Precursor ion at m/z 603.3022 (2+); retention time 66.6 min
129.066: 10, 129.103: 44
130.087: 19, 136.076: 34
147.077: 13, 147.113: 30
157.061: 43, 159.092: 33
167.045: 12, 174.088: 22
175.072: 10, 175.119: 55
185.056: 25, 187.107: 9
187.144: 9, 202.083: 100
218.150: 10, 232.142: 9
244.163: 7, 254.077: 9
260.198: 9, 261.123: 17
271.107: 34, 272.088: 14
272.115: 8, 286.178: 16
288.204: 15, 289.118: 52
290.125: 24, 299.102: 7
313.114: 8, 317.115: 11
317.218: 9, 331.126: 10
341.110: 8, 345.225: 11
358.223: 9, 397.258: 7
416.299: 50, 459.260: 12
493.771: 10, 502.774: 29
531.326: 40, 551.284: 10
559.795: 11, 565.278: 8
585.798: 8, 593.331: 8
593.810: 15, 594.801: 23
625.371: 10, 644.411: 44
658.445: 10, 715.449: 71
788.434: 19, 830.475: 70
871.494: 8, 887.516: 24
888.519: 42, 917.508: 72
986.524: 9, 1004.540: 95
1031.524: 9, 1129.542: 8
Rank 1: SSGWYLDHLK 95%
Modifications: none; Elemental formula: C56H80N14O16; Theoretical neutral mass: 1204.5877 Da; Precursor mass error: +1.8 ppm; Matched intensity: 18%; Bonds covered: 6 of 9; From protein: Beta-hexosaminidase (BmGlcNAcase2, A4PHN7); Species: Bombyx mori; Residues the ladder does not order: G3-W4, L6-D7
Fragment annotation: 129.103 = y(1)-H2O, 130.087 = y(1)-NH3, 136.076 = imm(Y), 147.077 = a(2), 147.113 = y(1), 157.061 = b(2)-H2O, 159.092 = imm(W), 175.072 = b(2), 260.198 = y(2), 397.258 = y(3), 625.371 = y(5), 788.434 = y(6)

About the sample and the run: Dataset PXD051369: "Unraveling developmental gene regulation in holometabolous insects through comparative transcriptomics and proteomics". In terms of species, the sample is from Bombyx mori. Sample conditions: material: whole animal; time: pupa, day 3 post-pupation; stage: pupa. Proteolysis: trypsin. Fragmentation by HCD; spectra measured on Orbitrap Exploris 480.